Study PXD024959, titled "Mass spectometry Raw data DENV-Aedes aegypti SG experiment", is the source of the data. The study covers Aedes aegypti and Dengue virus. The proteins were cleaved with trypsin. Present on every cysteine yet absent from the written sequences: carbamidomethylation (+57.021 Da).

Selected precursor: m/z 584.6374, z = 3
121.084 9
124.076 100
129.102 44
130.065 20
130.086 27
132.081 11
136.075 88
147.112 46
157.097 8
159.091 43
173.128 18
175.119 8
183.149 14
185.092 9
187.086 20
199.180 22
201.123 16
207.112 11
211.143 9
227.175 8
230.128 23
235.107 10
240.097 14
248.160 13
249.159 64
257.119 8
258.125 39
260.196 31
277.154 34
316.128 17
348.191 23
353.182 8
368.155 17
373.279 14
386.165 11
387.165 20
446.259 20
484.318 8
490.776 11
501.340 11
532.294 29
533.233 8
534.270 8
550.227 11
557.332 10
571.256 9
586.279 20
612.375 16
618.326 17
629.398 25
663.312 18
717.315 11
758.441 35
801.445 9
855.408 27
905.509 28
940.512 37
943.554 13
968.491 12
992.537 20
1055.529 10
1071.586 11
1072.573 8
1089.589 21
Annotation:
y1 147.112
y2 260.196
y3 373.279
y4 501.340
y5 629.398
y6 758.441
y7 905.509
y8 992.537
y9 1089.589
b2 277.154
b3 348.191
b4 534.270
b5 663.312
y1-H2O 129.102
y1-NH3 130.086
y5-NH3 612.375
y9-H2O 1071.586
y9-NH3 1072.573
a2 249.159
PS-CO internal 157.097
PS internal 185.092
IL-CO internal 199.180
YA-CO internal 207.112
IL internal 227.175
AW-CO internal 230.128
YA internal 235.107
AW internal 258.125
WE internal 316.128
EQQ-H2O internal 368.155
EQQ internal 386.165
AWE internal 387.165
FEQQ internal 533.233
YAWE internal 550.227
PSFEQQ internal 717.315
immonium Y 136.075
immonium W 159.091
Best hit: LYAWEPSFEQQILK
Confidence: 0.99
Modified residues: none
Molecular formula: C84H122N18O23
Matched intensity: 63%
Bond coverage: 12 of 13
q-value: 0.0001
Order not shown by the fragments: L1-Y2